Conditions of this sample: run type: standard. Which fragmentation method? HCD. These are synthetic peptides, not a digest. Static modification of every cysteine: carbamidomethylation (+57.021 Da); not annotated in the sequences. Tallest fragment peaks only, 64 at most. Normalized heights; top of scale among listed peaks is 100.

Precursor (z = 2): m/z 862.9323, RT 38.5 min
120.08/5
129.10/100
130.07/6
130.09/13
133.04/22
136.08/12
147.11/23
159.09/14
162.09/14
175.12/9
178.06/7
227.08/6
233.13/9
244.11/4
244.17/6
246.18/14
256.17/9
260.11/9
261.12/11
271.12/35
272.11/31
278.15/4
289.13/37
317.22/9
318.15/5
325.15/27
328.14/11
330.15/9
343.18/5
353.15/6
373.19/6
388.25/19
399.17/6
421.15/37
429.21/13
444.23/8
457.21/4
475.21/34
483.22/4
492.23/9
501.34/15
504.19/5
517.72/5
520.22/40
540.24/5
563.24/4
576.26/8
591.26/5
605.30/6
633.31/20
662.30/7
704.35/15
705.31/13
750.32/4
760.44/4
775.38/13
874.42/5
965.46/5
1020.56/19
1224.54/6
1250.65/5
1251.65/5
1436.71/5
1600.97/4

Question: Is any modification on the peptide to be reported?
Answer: Nope.

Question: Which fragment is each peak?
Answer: 147.11 is y1; 246.18 is y2; 317.22 is y3; 388.25 is y4; 501.34 is y5; 760.44 is y7; 1020.56 is y9; 1250.65 is y11; 1436.71 is y12; 289.13 is b2; 475.21 is b3; 576.26 is b4; 705.31 is b5; 483.22 is b7^2; 563.24 is b8^2; 1224.54 is b9; 129.10 is y1-H2O; 130.09 is y1-NH3; 271.12 is b2-H2O; 272.11 is b2-NH3; 457.21 is b3-H2O; 133.04 is a1; 233.13 is int. PY-CO; 256.17 is int. IAA; 260.11 is int. CV; 261.12 is int. PY; 373.19 is int. CVI; 421.15 is int. PYC; 444.23 is int. CVIA; 520.22 is int. PYCV; 633.31 is int. PYCVI; 704.35 is int. PYCVIA; 136.08 is immonium Y; 159.09 is immonium W; 1251.65 is y11 13C

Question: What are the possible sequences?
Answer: CKWTEPYCVIAAVK (confidence 99%)

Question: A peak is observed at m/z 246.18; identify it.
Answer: m/z: 246.18 | Ion: y2 | Description: the last 2 residues (VK), charge 1+

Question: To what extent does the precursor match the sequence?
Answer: That is an error of +4.3 ppm, since the calculated m/z is 862.9286.